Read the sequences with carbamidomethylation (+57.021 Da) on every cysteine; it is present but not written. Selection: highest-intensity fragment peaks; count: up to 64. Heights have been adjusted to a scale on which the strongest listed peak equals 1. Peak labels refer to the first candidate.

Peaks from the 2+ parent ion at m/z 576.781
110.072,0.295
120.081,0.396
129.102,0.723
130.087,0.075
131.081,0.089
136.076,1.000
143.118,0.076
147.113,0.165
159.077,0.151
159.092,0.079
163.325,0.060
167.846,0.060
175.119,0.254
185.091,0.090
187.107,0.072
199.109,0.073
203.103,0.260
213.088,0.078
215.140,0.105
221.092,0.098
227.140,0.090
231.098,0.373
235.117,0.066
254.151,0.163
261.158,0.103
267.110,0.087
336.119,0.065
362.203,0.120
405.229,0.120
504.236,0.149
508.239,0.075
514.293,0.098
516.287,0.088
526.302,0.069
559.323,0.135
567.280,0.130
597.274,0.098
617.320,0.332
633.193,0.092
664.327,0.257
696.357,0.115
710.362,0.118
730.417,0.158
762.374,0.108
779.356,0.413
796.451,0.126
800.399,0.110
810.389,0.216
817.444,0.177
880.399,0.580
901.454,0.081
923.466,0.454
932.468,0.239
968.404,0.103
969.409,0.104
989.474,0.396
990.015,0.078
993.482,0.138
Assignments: y1 +R (175.119); y4 +EEA (504.236); y5 +L (617.320); y6 +L (730.417); y7 +S (817.444); y8 +N[Deamidated] (932.468); y9 +G (989.474); b2 +YG (221.092); b3 +N[Deamidated] (336.119); y7-NH3 (800.399); Y immonium (136.076)
Proposed peptides:
- YGN[Deamidated]SLLEEAR | 99%
PTMs: deamidation on N3
Formula: C49H77N13O19
Calculated monoisotopic mass: 1151.5459 Da
Bonds covered: 7 of 9
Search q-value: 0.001
Taxon: Homo sapiens
Precursor neutral mass: 1151.547 Da
Residues whose order the peaks leave open: E7-A9

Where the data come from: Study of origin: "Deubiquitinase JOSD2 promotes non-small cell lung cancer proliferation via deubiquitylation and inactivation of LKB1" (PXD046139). Organism: Homo sapiens. Sample details: material: cell lysate affinity pull-down. Digest: trypsin. Instrument: Q Exactive Plus; fragmentation: HCD.